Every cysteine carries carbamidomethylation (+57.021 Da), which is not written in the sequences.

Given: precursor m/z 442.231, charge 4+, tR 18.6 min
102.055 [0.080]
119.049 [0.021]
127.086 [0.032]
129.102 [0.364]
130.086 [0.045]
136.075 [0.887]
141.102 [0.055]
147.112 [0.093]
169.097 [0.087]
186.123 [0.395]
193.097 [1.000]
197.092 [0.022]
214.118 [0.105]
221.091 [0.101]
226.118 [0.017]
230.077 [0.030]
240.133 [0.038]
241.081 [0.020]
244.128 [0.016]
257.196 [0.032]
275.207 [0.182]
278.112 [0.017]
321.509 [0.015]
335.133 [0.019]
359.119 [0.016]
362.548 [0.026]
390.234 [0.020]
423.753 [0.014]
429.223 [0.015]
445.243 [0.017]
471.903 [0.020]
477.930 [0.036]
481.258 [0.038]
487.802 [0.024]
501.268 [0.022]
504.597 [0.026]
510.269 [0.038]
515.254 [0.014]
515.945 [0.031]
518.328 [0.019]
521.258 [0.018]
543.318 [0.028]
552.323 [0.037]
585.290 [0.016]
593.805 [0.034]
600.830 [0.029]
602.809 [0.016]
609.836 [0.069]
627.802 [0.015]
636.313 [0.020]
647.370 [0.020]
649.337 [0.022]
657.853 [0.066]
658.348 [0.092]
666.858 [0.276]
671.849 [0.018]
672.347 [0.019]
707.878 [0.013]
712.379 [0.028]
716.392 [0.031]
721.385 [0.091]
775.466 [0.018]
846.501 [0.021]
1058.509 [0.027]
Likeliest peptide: GYNVNDEKAKEKDKK
Chance of being right: 0.99
Modified residues: none; Share of listed intensity explained: 84%; Source protein: Brain acid soluble protein 1 (BASP1, P80723); Protein positions: 11-25; Organism: Homo sapiens
Peaks accounted for:
102.055 [0.080] E immonium
119.049 [0.021] ?
127.086 [0.032] ?
129.102 [0.364] y1-18
130.086 [0.045] y1-17
136.075 [0.887] Y immonium
141.102 [0.055] ?
147.112 [0.093] y1
169.097 [0.087] ?
186.123 [0.395] internal-NV-28
193.097 [1.000] a2
197.092 [0.022] ?
214.118 [0.105] internal-NV
221.091 [0.101] b2
226.118 [0.017] ?
230.077 [0.030] internal-ND
240.133 [0.038] ?
241.081 [0.020] ?
244.128 [0.016] internal-KD
257.196 [0.032] y2-18
275.207 [0.182] y2
278.112 [0.017] internal-YN
321.509 [0.015] ?
335.133 [0.019] b3
359.119 [0.016] internal-NDE
362.548 [0.026] ?
390.234 [0.020] y3
423.753 [0.014] y7(2+)
429.223 [0.015] ?
445.243 [0.017] ?
471.903 [0.020] ?
477.930 [0.036] y12(3+)
481.258 [0.038] ?
487.802 [0.024] y8(2+)
501.268 [0.022] internal-KEKD
504.597 [0.026] ?
510.269 [0.038] ?
515.254 [0.014] ?
515.945 [0.031] y13(3+)
518.328 [0.019] y4
521.258 [0.018] ?
543.318 [0.028] y9-18(2+)
552.323 [0.037] y9(2+)
585.290 [0.016] ?
593.805 [0.034] ?
600.830 [0.029] y10-18(2+)
602.809 [0.016] ?
609.836 [0.069] y10(2+)
627.802 [0.015] ?
636.313 [0.020] ?
647.370 [0.020] y5
649.337 [0.022] ?
657.853 [0.066] y11-18(2+)
658.348 [0.092] y11-17(2+)
666.858 [0.276] y11(2+)
671.849 [0.018] ?
672.347 [0.019] ?
707.878 [0.013] y12-17(2+)
712.379 [0.028] ?
716.392 [0.031] y12(2+)
721.385 [0.091] ?
775.466 [0.018] y6
846.501 [0.021] y7
1058.509 [0.027] ?

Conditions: Organism: Homo sapiens. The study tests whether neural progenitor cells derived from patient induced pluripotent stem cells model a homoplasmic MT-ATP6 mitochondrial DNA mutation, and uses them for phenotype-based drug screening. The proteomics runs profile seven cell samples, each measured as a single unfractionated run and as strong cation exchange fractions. Experimental condition: method: strong cation exchange fractionation; extract: strong cation exchange peptide fraction; fraction: SCX fraction 5. Cleavage enzyme: trypsin. The data were collected using HCD fragmentation.